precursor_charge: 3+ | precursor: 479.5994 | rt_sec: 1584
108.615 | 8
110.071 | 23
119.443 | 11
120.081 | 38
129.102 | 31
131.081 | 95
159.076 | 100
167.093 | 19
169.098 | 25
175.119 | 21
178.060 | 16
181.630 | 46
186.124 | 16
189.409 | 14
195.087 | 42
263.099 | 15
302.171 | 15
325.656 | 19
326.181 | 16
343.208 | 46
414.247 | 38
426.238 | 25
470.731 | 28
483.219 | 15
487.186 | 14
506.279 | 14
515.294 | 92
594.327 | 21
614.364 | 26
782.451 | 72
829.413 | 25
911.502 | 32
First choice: SAAPAKEPAVTAPAR - 0.99
Formula: C62H105N19O20
Calculated mass: 1435.7783 Da
Precursor mass error: -1.4 ppm
Matched intensity: 57%
Backbone bonds with an ion: 8 of 14
Order not fixed by the main ion series: S1-A2, A3-K6, P8-A9, P13-A14
Peak identities: 159.076 b(2), 131.081 a(2), 515.294 y(5), 782.451 y(8), 343.208 y(3), 414.247 y(4), 911.502 y(9), 614.364 y(6), 169.098 AP internal, 175.119 y(1), 594.327 PAKEPA internal, 326.181 y(3)-NH3

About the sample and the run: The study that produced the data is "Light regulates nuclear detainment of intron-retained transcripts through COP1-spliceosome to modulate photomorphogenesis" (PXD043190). The sample derives from Arabidopsis thaliana. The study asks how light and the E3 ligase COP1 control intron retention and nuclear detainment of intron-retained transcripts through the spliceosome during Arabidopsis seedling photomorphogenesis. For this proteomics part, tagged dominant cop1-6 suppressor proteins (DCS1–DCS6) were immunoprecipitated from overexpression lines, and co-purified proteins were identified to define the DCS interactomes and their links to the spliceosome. Sample conditions: genotype: DCS1 overexpression (YFP tag); treatment: immunoprecipitation bait DCS1 (YFP tag). enzyme=trypsin. The instrument in this experiment was Orbitrap Fusion; ions were fragmented by HCD.